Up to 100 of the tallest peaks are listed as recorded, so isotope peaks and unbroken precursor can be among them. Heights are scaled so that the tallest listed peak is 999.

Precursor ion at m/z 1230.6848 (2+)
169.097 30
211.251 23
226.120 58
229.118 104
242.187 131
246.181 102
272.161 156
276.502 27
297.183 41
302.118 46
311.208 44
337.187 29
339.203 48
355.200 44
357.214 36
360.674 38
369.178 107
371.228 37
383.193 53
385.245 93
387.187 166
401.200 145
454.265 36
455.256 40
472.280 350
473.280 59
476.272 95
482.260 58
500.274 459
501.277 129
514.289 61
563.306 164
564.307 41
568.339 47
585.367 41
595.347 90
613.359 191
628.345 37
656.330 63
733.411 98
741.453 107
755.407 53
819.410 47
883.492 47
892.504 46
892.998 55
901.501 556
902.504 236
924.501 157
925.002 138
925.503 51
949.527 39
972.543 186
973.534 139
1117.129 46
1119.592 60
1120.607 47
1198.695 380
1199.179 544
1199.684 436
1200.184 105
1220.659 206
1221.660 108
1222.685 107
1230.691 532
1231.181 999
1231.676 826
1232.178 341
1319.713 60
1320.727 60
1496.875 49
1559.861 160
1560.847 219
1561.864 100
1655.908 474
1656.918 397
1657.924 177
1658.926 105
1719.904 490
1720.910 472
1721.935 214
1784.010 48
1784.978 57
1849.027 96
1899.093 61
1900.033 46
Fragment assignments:
- 169.097: internal AP
- 226.120: internal PAG
- 229.118: b2
- 242.187: internal IK
- 246.181: y2
- 272.161: internal TGI
- 302.118: internal PGM(+15.99)
- 339.203: internal PAGL
- 357.214: y3-18
- 369.178: b4-18
- 385.245: internal TGII
- 387.187: b4
- 472.280: a5
- 473.280: a5 iso1
- 476.272: y4
- 482.260: b5-18
- 500.274: b5
- 501.277: b5 iso1
- 563.306: y5
- 564.307: y5 iso1
- 595.347: b6-18
- 613.359: b6
- 733.411: y7
- 741.453: b7
- 883.492: y9-18
- 892.504: y18-64^2+
- 892.998: b18^2+
- 901.501: y9
- 902.504: y9 iso1
- 924.501: y18^2+
- 925.002: y18^2+ iso1
- 925.503: y18^2+ iso2
- 949.527: b19^2+
- 972.543: y10
- 1119.592: y11
- 1220.659: y12
- 1221.660: y12 iso1
- 1222.685: b12-18
- 1319.713: y13
- 1320.727: y13 iso1
- 1559.861: b15
- 1655.908: y17-64
- 1656.918: y17-64 iso1
- 1657.924: y17-64 iso2
- 1658.926: y17-64 iso3
- 1719.904: y17
- 1720.910: y17 iso1
- 1784.010: y18-64
- 1784.978: b18
Call: VETGIIKPGM(+15.99)VVTFAPAGLSTEVK - firm
Mods: oxidation on M10; Calculated mass: 2459.3345 Da; Error: +8.3 ppm; Share of listed intensity explained: 55%; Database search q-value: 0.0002; Precursor neutral mass: 2459.355 Da; Order taken from the database: V1-E2, T3-G4, P8-V11, P16-A17, T21-E22, V23-K24

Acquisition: Sample from Dictyostelium discoideum. Digestion was done with trypsin. MS/MS on Q Exactive, fragmentation by HCD.